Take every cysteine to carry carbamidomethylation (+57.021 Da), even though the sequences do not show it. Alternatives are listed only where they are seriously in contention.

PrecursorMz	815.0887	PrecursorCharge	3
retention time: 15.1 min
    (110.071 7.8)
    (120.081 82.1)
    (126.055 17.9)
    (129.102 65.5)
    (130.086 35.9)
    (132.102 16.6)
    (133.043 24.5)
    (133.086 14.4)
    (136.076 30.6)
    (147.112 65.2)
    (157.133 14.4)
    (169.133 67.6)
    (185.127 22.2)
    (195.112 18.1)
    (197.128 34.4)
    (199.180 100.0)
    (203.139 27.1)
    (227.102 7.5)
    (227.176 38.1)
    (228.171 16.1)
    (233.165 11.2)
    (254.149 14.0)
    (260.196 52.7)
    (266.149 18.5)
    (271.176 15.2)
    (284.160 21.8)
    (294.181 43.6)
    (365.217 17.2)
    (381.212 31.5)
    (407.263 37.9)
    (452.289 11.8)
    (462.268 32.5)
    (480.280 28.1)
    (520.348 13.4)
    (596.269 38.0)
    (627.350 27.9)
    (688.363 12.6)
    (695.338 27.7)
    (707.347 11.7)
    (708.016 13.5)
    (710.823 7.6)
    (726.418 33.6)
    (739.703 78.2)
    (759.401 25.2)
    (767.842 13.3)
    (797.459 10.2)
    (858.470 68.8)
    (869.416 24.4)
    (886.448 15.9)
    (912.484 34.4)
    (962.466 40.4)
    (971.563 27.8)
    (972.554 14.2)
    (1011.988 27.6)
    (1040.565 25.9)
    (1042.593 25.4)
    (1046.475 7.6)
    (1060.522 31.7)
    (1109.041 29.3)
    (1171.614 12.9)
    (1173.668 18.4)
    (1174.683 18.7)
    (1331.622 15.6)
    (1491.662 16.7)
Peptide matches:
  ILPPVSVFVCCMKDNYLFLK - 0.99
Mods: only the fixed ones
Elemental formula: C114H179N25O28S3
Calculated monoisotopic mass: 2442.2514 Da
Precursor error: -2.9 ppm
Matched intensity: 59%
Bond coverage: 14 of 19
Source protein: Protein-arginine deiminase type-2 (PADI2, Q9Y2J8)
Position in protein: 303-322
Matched peaks: 120.081 immonium F, 129.102 y1-H2O, 130.086 y1-NH3, 133.043 immonium C(cam), 136.076 immonium Y, 147.112 y1, 199.180 a2, 227.176 b2, 260.196 y2, 266.149 internal PVS-H2O, 284.160 internal PVS, 294.181 internal PPV, 381.212 internal PPVS, 407.263 y3, 480.280 internal PPVSV, 520.348 b5, 627.350 internal PPVSVF, 707.347 y17^3, 739.703 y18^3, 797.459 y6, 869.416 y13^2, 912.484 y7, 962.466 b16^2, 1011.988 y16^2, 1040.565 y8, 1060.522 y17^2, 1109.041 y18^2, 1171.614 y9, 1491.662 y11

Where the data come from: Organism(s): Homo sapiens. Conditions of this sample: material: recombinant latency-associated peptide of TGF-beta1; treatment: PAD2 citrullination. The method of fragmentation was HCD.